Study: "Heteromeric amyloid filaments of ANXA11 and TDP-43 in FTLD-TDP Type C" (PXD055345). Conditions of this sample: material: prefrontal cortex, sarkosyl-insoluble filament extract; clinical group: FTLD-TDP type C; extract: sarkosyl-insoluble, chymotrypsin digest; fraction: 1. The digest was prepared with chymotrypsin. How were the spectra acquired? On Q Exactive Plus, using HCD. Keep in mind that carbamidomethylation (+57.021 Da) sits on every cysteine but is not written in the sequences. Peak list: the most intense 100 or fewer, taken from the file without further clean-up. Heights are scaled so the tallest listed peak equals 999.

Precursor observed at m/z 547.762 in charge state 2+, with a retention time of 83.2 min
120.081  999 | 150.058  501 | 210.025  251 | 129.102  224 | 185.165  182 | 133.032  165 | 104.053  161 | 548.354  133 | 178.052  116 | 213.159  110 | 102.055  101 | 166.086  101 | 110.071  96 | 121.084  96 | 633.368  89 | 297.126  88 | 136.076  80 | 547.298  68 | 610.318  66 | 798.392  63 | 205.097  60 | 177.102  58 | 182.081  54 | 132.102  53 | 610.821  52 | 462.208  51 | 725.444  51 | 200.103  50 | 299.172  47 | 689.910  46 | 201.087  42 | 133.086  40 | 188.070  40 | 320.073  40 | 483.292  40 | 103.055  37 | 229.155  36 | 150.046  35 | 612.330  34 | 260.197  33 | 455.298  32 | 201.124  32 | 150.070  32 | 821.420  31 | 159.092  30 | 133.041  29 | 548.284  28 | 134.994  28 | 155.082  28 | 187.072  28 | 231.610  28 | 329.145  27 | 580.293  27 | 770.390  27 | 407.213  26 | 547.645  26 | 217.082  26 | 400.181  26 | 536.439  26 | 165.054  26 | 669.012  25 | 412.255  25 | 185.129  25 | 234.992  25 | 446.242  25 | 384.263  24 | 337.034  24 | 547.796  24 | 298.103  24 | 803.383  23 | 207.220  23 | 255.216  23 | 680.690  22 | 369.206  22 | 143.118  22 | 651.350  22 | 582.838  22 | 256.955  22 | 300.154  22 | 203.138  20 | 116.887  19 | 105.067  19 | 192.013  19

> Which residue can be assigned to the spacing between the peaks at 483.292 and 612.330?
The observed gap, 129.038, agrees with the residue mass of glutamate (E), 129.043.

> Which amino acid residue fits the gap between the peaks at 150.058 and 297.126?
That is a gap of 147.068, so it matches phenylalanine (F) (residue mass 147.068).

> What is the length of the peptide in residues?
11 amino acid residues.

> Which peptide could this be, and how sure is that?
VLAGAAEEGFM (0.99)

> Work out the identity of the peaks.
102.055 -> immonium E, 104.053 -> immonium M, 120.081 -> immonium F, 121.084 -> immonium F iso1, 150.058 -> y1, 177.102 -> GF-CO internal, 185.129 -> LA internal, 185.165 -> a2, 187.072 -> EG internal, 200.103 -> AGA internal, 201.087 -> AE internal, 205.097 -> GF internal, 213.159 -> b2, 297.126 -> y2, 329.145 -> GAAE internal, 384.263 -> a5, 412.255 -> b5, 455.298 -> a6, 483.292 -> b6, 612.330 -> b7, 798.392 -> b9

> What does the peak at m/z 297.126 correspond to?
The peak at m/z 297.126 is y2: the last 2 residues (FM), charge 1+.

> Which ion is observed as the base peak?
The peak at m/z 120.081 is the ion immonium F, which here means the immonium ion of phenylalanine.